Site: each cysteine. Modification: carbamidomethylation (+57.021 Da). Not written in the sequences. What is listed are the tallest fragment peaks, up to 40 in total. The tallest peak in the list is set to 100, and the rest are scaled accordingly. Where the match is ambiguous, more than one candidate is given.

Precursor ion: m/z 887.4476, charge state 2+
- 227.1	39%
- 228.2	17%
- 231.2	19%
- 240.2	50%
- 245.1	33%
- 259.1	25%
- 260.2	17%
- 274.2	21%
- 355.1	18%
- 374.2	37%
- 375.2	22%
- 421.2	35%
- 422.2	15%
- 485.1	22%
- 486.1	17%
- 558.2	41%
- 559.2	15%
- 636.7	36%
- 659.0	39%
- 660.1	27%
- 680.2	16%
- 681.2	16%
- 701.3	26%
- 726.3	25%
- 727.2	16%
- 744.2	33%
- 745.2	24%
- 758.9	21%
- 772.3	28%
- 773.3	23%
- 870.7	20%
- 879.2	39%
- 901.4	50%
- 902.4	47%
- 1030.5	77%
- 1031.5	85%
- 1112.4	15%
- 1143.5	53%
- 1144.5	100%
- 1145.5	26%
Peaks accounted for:
259.1: b2
274.2: y2
374.2: b3
421.2: y3
485.1: b4-H2O
558.2: y4
559.2: y4 13C
636.7: y10++
701.3: y11++
726.3: b6-H2O
744.2: b6
772.3: y6
901.4: y7
1030.5: y8
1143.5: y9
Best hit: [-17.0265]-QFDEKLEELTHFVR (99%)
Modifications: cyclisation to pyroglutamate on the N-terminus
Formula: C81H120N20O25
Calculated monoisotopic mass: 1772.8733 Da
Precursor error: +4.1 ppm
Cleavages seen: 10 of 13

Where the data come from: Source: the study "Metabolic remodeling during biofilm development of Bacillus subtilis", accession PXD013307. The sample comes from Bacillus subtilis subsp. subtilis NCIB 3610 = ATCC 6051 = DSM 10. Recorded for this sample: strain: NCIB 3610; material: pellicle biofilm cells; time: 28 h. Protein digestion was performed with trypsin. MS/MS fragmentation: HCD. Fragment masses are of low resolution, good to about 0.5 m/z.